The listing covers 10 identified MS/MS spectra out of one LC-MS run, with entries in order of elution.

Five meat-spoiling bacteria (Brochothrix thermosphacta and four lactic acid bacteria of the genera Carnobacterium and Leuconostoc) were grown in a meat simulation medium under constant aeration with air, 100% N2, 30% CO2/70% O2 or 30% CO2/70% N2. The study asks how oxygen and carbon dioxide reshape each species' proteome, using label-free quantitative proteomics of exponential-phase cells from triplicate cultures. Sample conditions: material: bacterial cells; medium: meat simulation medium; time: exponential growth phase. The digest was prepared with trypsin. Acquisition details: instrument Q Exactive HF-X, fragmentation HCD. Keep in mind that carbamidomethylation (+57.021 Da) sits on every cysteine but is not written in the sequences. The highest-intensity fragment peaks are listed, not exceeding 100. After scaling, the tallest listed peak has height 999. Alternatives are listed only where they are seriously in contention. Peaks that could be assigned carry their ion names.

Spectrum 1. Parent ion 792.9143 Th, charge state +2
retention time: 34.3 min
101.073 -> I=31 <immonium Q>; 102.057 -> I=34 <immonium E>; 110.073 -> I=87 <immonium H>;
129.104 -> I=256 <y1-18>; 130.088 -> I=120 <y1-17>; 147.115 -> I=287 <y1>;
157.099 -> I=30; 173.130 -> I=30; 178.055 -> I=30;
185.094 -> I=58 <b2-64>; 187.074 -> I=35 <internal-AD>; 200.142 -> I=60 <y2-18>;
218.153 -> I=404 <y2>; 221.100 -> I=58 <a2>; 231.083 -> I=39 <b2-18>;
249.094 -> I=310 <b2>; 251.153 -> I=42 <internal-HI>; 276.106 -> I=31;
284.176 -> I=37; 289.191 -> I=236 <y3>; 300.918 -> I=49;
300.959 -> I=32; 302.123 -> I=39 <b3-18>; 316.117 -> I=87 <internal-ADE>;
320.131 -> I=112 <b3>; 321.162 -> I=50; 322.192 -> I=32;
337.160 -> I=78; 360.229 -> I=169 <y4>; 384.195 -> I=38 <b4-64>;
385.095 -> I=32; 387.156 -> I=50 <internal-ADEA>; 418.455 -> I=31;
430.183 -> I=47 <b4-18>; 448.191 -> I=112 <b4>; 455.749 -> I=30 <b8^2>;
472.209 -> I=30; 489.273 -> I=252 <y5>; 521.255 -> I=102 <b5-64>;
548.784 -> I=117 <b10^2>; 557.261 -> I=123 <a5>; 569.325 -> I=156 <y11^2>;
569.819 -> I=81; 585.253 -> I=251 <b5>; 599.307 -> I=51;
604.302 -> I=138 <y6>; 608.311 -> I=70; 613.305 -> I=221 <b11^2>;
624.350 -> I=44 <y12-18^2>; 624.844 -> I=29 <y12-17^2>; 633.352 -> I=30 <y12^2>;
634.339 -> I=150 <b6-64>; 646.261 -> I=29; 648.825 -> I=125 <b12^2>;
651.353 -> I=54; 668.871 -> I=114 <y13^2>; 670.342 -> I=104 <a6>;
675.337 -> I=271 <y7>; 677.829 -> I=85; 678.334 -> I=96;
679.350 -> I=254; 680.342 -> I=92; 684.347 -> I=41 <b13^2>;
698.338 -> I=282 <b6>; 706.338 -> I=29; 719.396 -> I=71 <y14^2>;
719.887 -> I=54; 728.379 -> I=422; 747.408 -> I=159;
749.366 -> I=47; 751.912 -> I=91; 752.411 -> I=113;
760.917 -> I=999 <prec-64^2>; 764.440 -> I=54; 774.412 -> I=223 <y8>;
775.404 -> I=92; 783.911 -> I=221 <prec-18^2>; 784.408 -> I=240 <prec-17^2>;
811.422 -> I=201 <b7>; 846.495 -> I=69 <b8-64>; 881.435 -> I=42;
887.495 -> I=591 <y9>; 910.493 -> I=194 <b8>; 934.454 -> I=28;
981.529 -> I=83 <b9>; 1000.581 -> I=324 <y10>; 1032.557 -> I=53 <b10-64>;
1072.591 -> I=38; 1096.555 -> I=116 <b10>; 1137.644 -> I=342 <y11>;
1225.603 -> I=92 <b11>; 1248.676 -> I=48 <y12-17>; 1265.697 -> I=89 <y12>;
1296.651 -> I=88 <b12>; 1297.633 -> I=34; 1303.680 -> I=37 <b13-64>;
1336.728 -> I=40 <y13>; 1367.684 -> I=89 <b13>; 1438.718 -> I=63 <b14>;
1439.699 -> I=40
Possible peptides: {"M(ox)TAQHILVADEAAAK": "99%"}
Theoretical neutral mass: 1583.7977 Da
Share of listed intensity explained: 79%
Residues whose order the peaks leave open: none

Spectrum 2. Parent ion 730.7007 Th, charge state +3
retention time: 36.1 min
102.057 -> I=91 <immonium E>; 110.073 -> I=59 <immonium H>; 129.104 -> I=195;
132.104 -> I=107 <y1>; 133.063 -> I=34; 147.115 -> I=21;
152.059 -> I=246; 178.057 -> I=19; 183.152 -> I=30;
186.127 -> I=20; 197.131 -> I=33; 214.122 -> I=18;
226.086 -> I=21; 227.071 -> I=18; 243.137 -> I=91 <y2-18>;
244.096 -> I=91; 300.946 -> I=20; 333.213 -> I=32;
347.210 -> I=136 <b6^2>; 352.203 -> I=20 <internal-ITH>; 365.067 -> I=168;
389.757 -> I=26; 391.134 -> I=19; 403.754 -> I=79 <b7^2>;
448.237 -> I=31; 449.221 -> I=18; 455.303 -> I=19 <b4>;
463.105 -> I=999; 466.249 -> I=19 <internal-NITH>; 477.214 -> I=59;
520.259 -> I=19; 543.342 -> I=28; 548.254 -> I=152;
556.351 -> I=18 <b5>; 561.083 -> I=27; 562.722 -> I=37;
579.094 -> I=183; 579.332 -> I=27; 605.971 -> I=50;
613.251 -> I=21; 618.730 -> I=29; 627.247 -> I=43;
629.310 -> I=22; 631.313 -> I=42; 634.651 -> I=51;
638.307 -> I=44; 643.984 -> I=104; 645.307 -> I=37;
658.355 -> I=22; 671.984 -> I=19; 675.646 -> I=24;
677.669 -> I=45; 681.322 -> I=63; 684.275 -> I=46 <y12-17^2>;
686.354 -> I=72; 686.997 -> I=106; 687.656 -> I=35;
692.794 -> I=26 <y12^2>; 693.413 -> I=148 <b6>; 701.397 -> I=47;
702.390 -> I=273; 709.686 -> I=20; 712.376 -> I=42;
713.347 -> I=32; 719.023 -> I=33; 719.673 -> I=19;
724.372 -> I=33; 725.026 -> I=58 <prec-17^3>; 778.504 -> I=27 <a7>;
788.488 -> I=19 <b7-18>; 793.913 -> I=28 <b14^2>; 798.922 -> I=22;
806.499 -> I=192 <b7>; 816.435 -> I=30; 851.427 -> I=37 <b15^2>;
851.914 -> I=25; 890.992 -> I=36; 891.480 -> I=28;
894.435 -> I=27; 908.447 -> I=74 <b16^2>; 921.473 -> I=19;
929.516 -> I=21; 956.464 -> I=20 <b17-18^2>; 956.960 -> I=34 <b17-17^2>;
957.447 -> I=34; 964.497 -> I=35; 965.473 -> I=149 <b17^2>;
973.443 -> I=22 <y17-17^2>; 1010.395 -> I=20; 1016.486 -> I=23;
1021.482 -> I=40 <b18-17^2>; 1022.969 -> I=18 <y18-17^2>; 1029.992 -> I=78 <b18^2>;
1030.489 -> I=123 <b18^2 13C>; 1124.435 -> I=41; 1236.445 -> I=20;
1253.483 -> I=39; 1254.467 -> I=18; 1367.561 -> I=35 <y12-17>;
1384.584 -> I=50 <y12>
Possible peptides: {"KVNITHLPSQSDHEDNNEI": "90%"}
Theoretical neutral mass: 2189.0349 Da
Share of listed intensity explained: 30%
Residues whose order the peaks leave open: K1-I4, P8-E14

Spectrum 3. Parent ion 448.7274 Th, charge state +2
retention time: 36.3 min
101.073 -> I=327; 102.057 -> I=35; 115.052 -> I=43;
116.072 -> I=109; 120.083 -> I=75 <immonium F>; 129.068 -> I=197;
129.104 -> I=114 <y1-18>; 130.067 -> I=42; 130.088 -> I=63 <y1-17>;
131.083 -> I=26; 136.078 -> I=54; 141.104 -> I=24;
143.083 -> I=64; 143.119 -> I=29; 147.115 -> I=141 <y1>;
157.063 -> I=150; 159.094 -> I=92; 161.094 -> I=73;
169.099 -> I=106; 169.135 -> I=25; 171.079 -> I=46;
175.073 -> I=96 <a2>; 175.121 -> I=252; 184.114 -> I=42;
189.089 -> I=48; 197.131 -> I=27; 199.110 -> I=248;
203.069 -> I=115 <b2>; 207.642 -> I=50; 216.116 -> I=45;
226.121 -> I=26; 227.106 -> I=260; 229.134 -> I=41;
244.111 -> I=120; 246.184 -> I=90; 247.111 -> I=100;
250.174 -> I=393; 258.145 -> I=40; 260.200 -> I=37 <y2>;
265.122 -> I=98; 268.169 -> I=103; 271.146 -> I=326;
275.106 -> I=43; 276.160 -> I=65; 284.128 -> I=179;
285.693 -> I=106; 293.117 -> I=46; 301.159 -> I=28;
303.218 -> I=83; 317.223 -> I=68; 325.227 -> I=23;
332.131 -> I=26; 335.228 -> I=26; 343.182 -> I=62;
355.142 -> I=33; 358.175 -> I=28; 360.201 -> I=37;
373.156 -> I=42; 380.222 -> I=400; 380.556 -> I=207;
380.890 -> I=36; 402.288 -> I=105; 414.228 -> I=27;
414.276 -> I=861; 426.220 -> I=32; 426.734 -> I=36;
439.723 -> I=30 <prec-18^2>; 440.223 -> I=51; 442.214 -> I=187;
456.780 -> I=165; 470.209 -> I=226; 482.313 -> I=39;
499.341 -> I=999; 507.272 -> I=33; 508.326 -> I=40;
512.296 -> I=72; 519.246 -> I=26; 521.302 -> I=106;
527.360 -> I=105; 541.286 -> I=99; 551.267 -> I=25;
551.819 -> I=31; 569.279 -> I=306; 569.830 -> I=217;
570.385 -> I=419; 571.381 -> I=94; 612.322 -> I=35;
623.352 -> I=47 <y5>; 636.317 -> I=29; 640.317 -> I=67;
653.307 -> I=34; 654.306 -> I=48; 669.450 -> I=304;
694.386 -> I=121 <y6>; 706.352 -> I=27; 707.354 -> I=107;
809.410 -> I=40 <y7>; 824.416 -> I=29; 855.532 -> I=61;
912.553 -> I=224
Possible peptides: {"SDADTFIK": "90%"}
Theoretical neutral mass: 895.4287 Da
Share of listed intensity explained: 8%
Residues whose order the peaks leave open: D4-F6

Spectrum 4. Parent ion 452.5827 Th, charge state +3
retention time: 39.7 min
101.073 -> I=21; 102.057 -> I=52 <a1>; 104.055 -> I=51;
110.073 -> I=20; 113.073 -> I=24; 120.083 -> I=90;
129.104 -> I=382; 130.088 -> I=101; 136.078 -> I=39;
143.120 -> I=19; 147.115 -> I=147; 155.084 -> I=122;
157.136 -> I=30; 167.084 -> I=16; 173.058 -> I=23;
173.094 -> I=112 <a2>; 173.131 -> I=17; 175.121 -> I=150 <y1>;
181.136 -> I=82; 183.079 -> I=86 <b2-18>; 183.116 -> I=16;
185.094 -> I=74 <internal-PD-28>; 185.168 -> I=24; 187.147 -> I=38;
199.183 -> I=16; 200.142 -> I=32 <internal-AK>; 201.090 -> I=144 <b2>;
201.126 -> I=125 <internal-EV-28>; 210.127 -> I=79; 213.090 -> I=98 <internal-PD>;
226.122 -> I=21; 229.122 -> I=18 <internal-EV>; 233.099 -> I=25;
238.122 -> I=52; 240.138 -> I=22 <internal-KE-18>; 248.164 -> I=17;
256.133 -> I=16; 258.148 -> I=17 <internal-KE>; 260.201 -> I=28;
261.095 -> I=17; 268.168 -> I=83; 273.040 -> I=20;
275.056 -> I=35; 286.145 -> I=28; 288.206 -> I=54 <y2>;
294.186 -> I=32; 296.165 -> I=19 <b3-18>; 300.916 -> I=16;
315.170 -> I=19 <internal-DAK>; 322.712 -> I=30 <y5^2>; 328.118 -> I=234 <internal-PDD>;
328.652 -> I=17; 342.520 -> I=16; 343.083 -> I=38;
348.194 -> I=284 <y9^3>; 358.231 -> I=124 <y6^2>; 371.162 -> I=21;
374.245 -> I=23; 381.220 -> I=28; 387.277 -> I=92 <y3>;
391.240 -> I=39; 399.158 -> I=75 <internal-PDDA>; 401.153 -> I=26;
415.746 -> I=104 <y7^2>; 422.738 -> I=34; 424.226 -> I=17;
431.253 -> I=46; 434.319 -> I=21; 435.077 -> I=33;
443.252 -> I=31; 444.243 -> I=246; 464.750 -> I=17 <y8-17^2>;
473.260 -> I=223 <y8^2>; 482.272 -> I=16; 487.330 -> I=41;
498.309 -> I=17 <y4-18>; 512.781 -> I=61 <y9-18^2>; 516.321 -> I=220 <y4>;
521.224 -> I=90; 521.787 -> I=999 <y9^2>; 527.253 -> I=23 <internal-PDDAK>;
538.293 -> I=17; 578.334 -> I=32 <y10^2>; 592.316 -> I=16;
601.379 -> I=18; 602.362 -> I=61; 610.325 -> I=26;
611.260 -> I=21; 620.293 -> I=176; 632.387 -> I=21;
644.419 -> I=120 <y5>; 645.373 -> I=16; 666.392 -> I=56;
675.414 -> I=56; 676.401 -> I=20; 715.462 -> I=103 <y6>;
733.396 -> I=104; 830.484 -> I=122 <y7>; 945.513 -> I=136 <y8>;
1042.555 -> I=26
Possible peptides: {"EAIPDDAKEVLR": "99%"}
Theoretical neutral mass: 1354.7092 Da
Share of listed intensity explained: 56%
Residues whose order the peaks leave open: E1-A2

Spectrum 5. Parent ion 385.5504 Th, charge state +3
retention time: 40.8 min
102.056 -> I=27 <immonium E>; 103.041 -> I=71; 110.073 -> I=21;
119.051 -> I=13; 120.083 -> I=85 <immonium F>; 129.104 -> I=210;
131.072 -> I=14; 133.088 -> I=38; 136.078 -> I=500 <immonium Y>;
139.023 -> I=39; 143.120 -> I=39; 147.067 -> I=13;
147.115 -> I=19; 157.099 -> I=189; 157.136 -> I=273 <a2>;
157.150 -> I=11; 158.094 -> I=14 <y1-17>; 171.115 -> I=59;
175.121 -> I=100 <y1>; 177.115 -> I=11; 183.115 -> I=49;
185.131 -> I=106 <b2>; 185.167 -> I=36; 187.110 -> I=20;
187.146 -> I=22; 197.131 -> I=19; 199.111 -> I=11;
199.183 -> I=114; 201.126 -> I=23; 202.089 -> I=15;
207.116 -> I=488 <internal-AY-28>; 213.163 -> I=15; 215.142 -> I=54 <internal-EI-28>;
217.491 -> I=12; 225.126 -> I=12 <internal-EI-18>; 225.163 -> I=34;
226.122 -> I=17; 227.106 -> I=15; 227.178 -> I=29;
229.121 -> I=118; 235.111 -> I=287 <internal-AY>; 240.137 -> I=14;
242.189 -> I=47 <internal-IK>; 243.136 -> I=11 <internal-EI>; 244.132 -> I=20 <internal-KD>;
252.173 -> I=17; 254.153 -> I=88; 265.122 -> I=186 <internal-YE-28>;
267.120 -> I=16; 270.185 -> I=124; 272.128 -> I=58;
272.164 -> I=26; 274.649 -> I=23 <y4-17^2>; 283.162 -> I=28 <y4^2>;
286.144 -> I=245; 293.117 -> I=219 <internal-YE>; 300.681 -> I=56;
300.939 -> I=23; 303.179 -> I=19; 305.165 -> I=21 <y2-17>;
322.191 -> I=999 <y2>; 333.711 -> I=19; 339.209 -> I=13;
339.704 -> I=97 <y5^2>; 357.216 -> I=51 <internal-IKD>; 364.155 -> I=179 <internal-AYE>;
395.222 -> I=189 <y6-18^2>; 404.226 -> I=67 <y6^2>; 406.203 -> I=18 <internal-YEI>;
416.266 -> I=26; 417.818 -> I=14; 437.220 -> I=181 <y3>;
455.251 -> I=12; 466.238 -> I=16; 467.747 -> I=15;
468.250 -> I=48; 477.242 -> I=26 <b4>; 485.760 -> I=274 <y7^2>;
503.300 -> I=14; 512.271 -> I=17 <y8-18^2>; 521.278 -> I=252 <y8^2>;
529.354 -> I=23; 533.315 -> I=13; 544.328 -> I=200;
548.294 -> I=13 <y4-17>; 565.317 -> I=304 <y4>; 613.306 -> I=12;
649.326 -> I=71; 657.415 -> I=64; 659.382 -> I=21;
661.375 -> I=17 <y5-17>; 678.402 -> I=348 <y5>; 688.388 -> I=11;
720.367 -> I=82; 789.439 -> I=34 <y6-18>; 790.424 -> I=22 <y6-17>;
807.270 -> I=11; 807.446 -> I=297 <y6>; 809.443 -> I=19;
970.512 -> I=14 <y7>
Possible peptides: {"LAYEIKDFR": "99%"}
Theoretical neutral mass: 1153.6132 Da
Share of listed intensity explained: 69%
Residues whose order the peaks leave open: none

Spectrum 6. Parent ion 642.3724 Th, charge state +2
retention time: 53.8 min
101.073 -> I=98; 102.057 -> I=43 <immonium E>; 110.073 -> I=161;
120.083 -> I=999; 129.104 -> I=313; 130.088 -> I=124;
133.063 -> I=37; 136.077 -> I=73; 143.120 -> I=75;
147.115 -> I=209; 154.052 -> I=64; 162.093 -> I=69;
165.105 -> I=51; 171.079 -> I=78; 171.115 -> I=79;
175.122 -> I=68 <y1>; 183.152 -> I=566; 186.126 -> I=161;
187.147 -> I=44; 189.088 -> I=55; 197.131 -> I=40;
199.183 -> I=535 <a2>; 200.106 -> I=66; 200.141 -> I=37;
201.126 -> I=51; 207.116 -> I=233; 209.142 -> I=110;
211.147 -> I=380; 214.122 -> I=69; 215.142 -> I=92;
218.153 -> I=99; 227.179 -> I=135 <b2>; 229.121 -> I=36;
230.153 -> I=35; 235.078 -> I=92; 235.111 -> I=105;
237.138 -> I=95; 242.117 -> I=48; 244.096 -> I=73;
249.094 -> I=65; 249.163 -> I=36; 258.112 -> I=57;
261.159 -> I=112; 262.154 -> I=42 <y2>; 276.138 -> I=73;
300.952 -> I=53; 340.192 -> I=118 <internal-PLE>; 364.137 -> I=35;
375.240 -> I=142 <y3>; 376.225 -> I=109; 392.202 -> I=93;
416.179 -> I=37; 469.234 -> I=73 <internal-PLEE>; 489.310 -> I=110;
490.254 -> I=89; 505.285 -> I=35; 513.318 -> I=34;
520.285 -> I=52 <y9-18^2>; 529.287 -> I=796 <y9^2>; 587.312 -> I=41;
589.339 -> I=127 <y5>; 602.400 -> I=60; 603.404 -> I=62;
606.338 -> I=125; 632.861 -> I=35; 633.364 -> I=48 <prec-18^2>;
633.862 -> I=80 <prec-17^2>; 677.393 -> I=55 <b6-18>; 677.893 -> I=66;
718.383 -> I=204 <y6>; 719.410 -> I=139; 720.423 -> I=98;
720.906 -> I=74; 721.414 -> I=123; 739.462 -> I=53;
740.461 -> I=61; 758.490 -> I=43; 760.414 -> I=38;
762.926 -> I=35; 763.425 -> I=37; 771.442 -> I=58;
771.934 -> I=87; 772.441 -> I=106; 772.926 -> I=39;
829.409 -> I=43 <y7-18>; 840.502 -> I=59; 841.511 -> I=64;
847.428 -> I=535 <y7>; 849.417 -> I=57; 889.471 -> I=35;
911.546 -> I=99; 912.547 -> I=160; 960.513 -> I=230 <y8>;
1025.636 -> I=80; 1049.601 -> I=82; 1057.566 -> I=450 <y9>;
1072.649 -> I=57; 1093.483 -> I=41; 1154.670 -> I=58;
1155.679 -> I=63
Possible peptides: {"LIPLEEVDLSR": "99%"}
Theoretical neutral mass: 1282.7133 Da
Share of listed intensity explained: 32%
Residues whose order the peaks leave open: V7-D8
Likely co-fragmented peptide: FSM(ox)TSAQEIATHILGTAK (3+), giving y1 147.115 | y2 218.153 | b2 235.111 | y4 376.225 | y5 489.310 | y6 602.400 | y8 840.502 | y9 911.546

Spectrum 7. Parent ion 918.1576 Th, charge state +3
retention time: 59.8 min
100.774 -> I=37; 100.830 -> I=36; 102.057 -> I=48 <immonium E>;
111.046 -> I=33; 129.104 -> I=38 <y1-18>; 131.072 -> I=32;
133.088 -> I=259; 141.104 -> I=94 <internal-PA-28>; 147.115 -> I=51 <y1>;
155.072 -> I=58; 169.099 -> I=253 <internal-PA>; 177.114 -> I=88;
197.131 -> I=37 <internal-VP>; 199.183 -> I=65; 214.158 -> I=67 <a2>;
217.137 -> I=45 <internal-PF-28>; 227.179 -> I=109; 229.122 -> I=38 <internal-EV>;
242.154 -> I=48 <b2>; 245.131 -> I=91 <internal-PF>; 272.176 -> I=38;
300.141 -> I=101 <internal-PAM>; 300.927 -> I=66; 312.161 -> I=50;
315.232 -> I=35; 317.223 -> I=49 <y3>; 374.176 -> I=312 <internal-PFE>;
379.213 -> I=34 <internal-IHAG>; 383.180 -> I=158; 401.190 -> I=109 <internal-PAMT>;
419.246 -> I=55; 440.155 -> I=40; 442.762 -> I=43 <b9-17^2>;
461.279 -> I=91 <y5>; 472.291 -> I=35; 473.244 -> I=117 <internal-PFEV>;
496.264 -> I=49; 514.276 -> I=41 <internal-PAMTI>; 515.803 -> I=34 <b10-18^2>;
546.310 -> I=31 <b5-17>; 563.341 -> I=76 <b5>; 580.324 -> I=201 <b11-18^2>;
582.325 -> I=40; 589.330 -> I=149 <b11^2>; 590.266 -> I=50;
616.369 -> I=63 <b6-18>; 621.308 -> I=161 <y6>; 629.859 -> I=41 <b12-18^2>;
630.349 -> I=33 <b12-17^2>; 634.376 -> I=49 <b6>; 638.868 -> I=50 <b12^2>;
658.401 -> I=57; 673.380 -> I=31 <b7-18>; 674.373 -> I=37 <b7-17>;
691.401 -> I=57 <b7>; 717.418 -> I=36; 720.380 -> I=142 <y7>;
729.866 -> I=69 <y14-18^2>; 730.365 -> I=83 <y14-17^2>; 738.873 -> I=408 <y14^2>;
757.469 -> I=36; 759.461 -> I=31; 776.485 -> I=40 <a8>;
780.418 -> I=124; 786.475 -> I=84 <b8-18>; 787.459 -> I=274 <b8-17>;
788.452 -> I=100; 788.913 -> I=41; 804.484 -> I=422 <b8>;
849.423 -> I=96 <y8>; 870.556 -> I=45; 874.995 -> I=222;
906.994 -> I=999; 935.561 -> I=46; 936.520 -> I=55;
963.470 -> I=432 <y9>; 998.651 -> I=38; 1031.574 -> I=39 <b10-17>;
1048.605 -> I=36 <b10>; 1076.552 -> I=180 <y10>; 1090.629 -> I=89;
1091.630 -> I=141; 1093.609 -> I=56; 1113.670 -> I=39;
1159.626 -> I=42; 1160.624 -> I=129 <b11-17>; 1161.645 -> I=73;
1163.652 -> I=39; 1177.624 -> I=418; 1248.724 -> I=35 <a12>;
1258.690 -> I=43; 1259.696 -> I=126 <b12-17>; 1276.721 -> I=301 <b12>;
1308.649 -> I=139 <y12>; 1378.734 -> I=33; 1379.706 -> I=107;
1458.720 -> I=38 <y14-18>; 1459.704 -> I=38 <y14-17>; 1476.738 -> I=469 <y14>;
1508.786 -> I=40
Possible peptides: {"QIAIHAGIPFEVPAMTINEVCGSGLK": "99%"}
Theoretical neutral mass: 2751.4088 Da
Share of listed intensity explained: 60%
Residues whose order the peaks leave open: Q1-I2, A3-H5, P9-F10, P13-A14, M15-T16, G22-S23, G24-L25

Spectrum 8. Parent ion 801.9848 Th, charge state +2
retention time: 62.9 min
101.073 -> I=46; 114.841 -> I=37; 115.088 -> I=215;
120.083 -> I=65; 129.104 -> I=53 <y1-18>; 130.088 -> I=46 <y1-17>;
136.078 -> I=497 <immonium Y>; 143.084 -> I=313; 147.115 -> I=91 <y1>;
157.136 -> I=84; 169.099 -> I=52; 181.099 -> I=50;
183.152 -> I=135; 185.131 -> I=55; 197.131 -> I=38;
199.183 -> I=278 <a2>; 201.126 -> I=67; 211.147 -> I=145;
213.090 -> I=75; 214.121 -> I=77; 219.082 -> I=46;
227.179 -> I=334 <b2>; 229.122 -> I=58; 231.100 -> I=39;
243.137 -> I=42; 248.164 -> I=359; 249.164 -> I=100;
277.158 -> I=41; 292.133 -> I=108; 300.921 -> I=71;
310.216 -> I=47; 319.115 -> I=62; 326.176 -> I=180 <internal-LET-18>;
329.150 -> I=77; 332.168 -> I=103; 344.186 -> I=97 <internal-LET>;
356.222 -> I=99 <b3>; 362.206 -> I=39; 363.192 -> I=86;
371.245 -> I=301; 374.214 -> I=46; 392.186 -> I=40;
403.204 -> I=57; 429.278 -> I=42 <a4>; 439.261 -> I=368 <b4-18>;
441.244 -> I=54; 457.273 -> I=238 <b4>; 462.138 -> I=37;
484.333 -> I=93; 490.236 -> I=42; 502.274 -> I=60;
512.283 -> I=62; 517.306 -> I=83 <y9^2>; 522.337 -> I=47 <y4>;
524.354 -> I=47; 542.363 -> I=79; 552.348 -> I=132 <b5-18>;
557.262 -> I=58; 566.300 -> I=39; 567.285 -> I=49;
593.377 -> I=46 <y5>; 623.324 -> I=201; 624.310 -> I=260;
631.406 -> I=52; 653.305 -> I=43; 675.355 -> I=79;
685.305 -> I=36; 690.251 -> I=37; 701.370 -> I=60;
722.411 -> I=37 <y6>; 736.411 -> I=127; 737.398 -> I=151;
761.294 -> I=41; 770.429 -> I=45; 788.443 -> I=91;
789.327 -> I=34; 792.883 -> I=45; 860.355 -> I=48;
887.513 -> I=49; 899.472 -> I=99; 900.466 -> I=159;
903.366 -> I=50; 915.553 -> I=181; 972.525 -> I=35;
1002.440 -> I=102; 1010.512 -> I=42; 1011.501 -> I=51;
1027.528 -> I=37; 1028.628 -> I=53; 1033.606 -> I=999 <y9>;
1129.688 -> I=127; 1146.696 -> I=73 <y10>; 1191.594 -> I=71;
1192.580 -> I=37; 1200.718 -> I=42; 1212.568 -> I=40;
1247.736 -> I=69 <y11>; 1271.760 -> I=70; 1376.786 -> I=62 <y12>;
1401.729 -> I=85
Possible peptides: {"LLETIPTIEAYLVK": "99%"}
Theoretical neutral mass: 1601.9280 Da
Share of listed intensity explained: 37%
Residues whose order the peaks leave open: P6-I8, Y11-V13
Likely co-fragmented peptide: AIM(ox)AATLGNLFIPRV (2+), giving b2 185.131 | b3 332.168 | y3 371.245 | b4 403.204 | y4 484.333 | y8 915.553 | b10 972.525 | y10 1129.688 | y11 1200.718 | y12 1271.760

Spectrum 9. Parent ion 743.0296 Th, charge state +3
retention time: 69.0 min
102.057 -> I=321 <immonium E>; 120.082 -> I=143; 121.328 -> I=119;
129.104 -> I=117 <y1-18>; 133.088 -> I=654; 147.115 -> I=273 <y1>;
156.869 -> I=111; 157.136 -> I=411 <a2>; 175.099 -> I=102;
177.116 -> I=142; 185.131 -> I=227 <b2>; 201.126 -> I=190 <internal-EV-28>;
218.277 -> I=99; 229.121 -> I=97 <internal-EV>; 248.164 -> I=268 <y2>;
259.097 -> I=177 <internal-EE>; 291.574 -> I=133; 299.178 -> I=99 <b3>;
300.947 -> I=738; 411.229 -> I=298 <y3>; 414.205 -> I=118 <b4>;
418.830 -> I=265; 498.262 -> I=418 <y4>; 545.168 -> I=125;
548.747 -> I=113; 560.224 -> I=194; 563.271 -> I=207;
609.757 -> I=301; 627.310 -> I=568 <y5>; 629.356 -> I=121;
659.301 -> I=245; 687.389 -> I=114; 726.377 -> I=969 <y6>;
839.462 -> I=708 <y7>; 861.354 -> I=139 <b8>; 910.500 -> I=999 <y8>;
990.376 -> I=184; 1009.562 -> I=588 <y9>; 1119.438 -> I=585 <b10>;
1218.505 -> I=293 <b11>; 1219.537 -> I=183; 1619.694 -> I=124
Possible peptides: {"AINDCDTAEEVVALVESYTK": "99%"}
Theoretical neutral mass: 2226.0362 Da
Share of listed intensity explained: 64%
Residues whose order the peaks leave open: A1-I2, C5-A8

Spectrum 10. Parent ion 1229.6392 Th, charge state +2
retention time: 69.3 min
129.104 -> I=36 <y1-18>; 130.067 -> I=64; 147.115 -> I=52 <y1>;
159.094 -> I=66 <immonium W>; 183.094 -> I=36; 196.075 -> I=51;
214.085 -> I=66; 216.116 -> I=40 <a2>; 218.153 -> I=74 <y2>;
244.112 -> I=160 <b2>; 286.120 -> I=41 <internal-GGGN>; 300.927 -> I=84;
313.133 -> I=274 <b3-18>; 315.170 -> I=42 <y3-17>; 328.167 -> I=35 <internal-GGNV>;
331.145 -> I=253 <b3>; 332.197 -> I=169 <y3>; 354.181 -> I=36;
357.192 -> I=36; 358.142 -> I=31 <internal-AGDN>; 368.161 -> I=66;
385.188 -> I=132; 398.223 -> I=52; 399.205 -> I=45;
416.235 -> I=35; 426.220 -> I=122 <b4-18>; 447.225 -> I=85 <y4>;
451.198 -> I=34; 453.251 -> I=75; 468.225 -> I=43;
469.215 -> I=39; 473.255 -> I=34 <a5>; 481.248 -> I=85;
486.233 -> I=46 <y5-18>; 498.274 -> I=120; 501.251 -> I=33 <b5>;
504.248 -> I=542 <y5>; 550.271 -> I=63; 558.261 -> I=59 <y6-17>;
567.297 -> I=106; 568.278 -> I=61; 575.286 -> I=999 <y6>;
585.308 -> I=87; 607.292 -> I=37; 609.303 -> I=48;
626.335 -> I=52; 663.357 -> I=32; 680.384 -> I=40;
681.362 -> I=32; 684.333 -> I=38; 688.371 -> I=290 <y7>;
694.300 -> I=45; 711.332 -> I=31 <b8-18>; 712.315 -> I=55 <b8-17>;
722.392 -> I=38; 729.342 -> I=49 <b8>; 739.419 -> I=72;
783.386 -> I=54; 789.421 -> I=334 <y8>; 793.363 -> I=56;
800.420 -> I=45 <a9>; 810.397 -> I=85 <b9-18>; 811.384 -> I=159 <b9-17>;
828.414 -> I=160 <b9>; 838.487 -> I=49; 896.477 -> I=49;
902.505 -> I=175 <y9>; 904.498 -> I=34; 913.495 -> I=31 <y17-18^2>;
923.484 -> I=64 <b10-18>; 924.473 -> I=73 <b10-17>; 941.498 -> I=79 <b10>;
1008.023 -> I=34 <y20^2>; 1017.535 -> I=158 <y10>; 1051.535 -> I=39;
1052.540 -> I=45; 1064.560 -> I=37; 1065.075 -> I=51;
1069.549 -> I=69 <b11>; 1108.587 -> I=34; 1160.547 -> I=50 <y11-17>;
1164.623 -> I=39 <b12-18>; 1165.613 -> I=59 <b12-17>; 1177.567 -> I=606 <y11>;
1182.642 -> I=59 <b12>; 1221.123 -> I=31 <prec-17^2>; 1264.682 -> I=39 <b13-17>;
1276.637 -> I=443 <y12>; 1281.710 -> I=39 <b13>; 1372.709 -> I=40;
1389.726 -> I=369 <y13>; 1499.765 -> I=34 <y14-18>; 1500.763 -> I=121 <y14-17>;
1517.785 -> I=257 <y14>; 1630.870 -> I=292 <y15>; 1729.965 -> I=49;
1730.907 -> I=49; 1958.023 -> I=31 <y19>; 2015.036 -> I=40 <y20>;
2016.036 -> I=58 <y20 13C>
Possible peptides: {"GWSIGGGNVLQLVCDLTIAGDNAK": "99%"}
Theoretical neutral mass: 2457.2322 Da
Share of listed intensity explained: 76%
Residues whose order the peaks leave open: G1-W2, G6-N8